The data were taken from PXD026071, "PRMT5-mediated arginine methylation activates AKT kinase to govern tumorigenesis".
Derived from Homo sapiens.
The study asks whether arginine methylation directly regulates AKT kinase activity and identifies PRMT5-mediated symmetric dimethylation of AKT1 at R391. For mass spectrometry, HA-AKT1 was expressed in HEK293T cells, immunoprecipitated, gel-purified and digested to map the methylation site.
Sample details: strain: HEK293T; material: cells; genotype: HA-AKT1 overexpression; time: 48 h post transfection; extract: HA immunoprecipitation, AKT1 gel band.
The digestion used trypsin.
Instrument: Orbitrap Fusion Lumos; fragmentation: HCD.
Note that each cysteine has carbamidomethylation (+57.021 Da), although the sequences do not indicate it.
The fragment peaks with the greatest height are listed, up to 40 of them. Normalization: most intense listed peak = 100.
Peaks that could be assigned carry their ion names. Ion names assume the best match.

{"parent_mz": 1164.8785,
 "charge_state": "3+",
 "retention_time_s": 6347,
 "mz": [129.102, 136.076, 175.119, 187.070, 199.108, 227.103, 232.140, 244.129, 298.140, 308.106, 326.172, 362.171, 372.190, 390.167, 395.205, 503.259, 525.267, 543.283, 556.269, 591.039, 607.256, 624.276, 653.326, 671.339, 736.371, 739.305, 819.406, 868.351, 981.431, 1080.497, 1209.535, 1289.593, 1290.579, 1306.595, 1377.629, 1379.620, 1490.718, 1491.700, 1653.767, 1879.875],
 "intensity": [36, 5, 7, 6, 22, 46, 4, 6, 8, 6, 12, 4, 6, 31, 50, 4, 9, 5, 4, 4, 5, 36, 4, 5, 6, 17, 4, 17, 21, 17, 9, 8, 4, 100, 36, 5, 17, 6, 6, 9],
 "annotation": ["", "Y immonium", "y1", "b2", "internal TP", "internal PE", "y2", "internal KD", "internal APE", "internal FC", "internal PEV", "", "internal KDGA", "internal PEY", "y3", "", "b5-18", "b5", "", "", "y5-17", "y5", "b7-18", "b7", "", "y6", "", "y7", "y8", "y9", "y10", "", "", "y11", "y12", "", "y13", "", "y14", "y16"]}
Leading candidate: EGIKDGATM[Oxidation]KTFCGTPEYLAPEVLEDNDYGR (confidence 99%)
Mods: oxidation on M9; Precursor error: +7.9 ppm; Share of listed intensity explained: 86%; Bond coverage: 17 of 30; Taxon: Homo sapiens; Stretches of unproven order: E1-G2, I3-D5, G6-A7, T8-T15, P16-E17, N27-D28